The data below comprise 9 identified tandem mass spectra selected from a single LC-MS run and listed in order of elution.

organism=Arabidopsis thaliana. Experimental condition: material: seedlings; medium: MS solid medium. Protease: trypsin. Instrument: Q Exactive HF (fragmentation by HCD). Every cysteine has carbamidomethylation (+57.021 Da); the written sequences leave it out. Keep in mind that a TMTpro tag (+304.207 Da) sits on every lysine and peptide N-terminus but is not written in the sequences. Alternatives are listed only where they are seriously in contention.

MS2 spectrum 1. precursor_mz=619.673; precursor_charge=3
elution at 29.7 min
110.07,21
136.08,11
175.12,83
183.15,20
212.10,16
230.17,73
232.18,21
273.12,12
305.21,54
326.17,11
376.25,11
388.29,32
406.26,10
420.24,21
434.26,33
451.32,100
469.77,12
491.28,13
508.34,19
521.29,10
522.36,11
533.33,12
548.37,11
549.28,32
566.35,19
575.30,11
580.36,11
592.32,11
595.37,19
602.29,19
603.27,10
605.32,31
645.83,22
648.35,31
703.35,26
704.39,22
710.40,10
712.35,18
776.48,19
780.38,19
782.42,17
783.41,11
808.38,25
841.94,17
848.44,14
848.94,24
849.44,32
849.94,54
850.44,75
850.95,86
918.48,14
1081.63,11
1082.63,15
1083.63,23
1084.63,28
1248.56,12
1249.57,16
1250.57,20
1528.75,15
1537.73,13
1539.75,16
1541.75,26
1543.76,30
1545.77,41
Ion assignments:
451.32  y_1 +K
566.35  y_2 +D
782.42  y_4 +TD
469.77  y_5 2+ +R
434.26  b_1 +E
491.28  b_2 +G
605.32  b_3 +N
704.39  b_4 +V
918.48  b_6 +VD
645.83  b_9 2+ +RTD
703.35  b_10 2+ +D
406.26  a_1
305.21  whole tag
Likeliest peptide: EGNVVDRTDDK picked at isotope +1, probability 99%

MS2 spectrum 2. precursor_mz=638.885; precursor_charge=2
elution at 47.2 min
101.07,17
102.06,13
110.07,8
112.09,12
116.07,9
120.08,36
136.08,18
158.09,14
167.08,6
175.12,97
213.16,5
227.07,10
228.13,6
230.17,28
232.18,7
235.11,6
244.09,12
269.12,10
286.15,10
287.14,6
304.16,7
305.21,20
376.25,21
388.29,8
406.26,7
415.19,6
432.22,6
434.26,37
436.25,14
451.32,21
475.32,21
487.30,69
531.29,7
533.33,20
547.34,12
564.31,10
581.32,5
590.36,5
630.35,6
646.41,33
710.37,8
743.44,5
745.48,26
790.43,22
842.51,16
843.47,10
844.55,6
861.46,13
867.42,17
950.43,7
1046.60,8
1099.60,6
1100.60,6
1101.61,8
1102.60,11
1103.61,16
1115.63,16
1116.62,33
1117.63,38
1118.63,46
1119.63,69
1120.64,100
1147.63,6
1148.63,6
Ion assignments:
175.12  y_1 +R
304.16  y_2 +E
432.22  y_3 +Q
531.29  y_4 +V
630.35  y_5 +V
743.44  y_6 +L
842.51  y_7 +V
434.26  b_1 +E
533.33  b_2 +V
646.41  b_3 +L
745.48  b_4 +V
844.55  b_5 +V
158.09  y_1-NH3
286.15  y_2-H2O
287.14  y_2-NH3
415.19  y_3-NH3
406.26  a_1
101.07  imm(Q)
102.06  imm(E)
112.09  imm(R-NH3)
305.21  whole tag
Likeliest peptide: EVLVVQER picked at isotope +1, probability 99%

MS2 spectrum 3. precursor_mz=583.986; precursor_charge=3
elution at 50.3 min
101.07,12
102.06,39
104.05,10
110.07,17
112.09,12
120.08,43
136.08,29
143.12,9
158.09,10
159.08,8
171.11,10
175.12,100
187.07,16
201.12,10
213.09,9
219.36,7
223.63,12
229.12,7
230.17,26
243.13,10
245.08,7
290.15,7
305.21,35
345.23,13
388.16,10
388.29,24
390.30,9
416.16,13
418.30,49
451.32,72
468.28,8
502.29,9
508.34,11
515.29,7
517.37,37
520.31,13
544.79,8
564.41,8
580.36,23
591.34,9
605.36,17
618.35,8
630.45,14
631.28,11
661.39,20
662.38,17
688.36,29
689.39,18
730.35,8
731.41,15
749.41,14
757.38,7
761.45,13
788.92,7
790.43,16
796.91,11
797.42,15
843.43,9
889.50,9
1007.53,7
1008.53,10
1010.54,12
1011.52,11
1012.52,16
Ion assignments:
175.12  y_1 +R
290.15  y_2 +D
223.63  y_3 2+ +R
544.79  y_9 2+
418.30  b_1 +L
661.39  b_3 +QD
790.43  b_4 +E
889.50  b_5 +V
158.09  y_1-NH3
631.28  y_5-NH3
730.35  y_6-NH3
843.43  y_7-NH3
390.30  a_1
101.07  imm(Q)
102.06  imm(E)
112.09  imm(R-NH3)
305.21  whole tag
Likeliest peptide: LQDEVLVSDRDR picked at isotope +1, probability 99%

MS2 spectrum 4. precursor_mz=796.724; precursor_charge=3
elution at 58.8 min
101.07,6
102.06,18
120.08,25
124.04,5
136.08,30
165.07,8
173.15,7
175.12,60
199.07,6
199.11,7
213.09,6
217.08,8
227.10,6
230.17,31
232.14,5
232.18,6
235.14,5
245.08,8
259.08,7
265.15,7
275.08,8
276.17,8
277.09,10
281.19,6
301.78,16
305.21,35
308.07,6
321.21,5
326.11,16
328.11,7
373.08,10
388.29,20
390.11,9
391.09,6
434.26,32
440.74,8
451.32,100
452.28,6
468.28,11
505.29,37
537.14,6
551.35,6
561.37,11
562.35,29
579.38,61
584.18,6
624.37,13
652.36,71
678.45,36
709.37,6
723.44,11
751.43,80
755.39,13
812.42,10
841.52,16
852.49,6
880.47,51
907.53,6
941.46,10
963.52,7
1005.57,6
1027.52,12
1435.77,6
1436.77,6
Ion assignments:
451.32  y_1 +K
579.38  y_2 +Q
678.45  y_3 +V
841.52  y_4 +Y
434.26  b_1 +E
505.29  b_2 +A
652.36  b_3 +F
751.43  b_4 +V
880.47  b_5 +E
561.37  y_2-H2O
562.35  y_2-NH3
624.37  a_3
723.44  a_4
217.08  int(DE-CO)
245.08  int(DE)
259.08  int(EM[Oxidation]-H2O)
275.08  int(CN)
277.09  int(EM[Oxidation])
308.07  int(M[Oxidation]C)
390.11  int(CND)
537.14  int(M[Oxidation]CND)
101.07  imm(Q)
102.06  imm(E)
120.08  imm(F)
136.08  imm(Y)
305.21  whole tag
Likeliest peptide: EAFVEM[Oxidation]CNDEYVQK picked at isotope +2, probability 90% or EAFVEM[Oxidation]CN[Deamidated]DEYVQK picked at isotope +1, probability 5%
Either deamidation, or the instrument picked a heavier isotope.

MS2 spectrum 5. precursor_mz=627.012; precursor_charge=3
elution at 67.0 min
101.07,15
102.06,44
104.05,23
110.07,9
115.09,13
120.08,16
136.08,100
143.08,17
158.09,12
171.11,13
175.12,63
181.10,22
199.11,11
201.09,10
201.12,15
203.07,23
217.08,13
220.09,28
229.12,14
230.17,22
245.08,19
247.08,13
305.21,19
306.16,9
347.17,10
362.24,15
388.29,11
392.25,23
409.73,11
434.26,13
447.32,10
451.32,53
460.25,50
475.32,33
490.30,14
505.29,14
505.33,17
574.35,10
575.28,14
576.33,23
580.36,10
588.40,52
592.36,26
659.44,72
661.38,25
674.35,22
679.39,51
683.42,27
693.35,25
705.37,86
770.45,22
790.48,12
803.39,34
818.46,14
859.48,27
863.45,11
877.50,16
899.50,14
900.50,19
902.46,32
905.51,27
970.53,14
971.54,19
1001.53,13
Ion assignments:
175.12  y_1 +R
347.17  y_3 +GD
460.25  y_4 +L
575.28  y_5 +D
674.35  y_6 +V
803.39  y_7 +E
902.46  y_8 +V
1001.53  y_9 +V
392.25  b_1 +S
505.33  b_2 +I
592.36  b_3 +S
679.39  b_4 +S
877.50  b_6 +PT
158.09  y_1-NH3
574.35  b_3-H2O
661.38  b_4-H2O
859.48  b_6-H2O
102.06  imm(E)
305.21  whole tag
Likeliest peptide: SISSPTVVEVDLGDR picked at isotope +1, probability 99%

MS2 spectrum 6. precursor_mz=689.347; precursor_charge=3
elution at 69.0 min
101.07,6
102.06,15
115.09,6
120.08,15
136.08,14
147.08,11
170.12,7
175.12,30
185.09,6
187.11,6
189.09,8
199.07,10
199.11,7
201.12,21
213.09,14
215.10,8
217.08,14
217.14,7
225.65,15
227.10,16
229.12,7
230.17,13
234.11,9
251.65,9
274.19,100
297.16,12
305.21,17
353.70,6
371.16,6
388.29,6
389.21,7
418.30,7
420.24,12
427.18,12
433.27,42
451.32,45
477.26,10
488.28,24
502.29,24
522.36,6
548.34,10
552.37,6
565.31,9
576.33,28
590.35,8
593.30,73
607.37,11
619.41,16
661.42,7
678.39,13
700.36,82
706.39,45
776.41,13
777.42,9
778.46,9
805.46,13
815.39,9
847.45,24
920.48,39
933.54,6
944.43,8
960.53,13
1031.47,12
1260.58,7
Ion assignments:
175.12  y_1 +R
274.19  y_2 +V
389.21  y_3 +D
488.28  y_4 +V
700.36  y_6 +PD
815.39  y_7 +D
944.43  y_8 +E
1031.47  y_9 +S
433.27  b_1 +Q
593.30  b_2 +C
706.39  b_3 +L
805.46  b_4 +V
920.48  b_5 +D
565.31  a_2
678.39  a_3
185.09  int(DP-CO)
187.11  int(VD-CO)
189.09  int(SE-CO)
199.07  int(SE-H2O)
201.12  int(LS)
213.09  int(DP)
215.10  int(VD)
217.08  int(SE)
229.12  int(DL)
427.18  int(DPDV)
101.07  imm(Q)
102.06  imm(E)
305.21  whole tag
Likeliest peptide: QCLVDLSEDPDVDVR picked at isotope +2, probability 99%

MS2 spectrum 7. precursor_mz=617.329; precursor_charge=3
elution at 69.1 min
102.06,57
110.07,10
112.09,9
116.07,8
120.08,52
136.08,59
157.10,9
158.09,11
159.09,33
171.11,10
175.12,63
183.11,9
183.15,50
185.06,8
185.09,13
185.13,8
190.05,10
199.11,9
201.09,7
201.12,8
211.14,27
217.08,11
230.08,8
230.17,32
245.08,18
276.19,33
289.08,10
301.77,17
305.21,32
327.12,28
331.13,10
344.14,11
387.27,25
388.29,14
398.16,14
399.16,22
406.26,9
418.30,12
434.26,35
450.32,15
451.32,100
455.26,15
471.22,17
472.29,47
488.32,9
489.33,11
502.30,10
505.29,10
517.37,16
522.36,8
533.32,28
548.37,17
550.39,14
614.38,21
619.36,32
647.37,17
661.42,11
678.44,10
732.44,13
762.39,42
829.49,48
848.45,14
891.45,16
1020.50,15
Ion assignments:
175.12  y_1 +R
472.29  y_4 +PTV
619.36  y_5 +F
732.44  y_6 +L
829.49  y_7 +P
434.26  b_1 +E
533.32  b_2 +V
647.37  b_3 +N
762.39  b_4 +D
158.09  y_1-NH3
455.26  y_4-NH3
406.26  a_1
102.06  imm(E)
112.09  imm(R-NH3)
120.08  imm(F)
305.21  whole tag
Likeliest peptide: EVNDEEPLFPTVR picked at isotope +1, probability 99%

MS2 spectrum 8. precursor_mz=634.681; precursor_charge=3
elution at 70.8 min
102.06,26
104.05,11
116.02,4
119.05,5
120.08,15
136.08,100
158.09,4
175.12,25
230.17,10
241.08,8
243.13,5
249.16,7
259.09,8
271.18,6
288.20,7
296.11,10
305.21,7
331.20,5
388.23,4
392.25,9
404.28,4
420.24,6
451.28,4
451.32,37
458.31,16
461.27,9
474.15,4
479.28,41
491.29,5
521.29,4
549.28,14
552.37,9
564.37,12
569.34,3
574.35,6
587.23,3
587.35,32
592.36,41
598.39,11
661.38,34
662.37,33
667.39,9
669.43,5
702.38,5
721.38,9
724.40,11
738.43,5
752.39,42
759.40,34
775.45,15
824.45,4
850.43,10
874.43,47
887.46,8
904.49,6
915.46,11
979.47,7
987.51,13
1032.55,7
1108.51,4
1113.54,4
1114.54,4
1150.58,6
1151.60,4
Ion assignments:
451.32  y_1 +K
552.37  y_2 +T
667.39  y_3 +D
738.43  y_4 +A
420.24  b_1 +D
549.28  b_2 +E
662.37  b_3 +L
775.45  b_4 +L
904.49  b_5 +E
1032.55  b_7 +AG
392.25  a_1
521.29  a_2
102.06  imm(E)
104.05  imm(M)
305.21  whole tag
Likeliest peptide: DELLEAGMADTK picked at isotope +1, probability 99%

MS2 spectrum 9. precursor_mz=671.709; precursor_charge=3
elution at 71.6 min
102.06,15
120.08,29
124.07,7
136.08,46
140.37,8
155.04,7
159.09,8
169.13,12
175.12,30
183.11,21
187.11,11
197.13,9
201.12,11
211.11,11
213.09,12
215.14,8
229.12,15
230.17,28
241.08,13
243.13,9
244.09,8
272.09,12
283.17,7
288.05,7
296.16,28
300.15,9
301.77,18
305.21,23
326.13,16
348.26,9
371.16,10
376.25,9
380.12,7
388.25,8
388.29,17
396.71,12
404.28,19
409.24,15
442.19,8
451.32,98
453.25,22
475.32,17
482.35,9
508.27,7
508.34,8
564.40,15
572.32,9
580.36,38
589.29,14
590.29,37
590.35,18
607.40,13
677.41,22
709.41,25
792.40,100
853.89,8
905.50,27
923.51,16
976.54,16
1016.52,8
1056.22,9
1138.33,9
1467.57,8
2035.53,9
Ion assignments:
451.32  y_1 +K
580.36  y_2 +E
709.41  y_3 +E
923.51  y_5 +DV
404.28  b_1 +V
475.32  b_2 +A
590.35  b_3 +D
792.40  b_5 +SD
905.50  b_6 +L
976.54  b_7 +A
453.25  y_5-H2O 2+
300.15  int(DLA)
102.06  imm(E)
305.21  whole tag
Likeliest peptide: VADSDLALDVEEK picked at isotope +1, probability 99%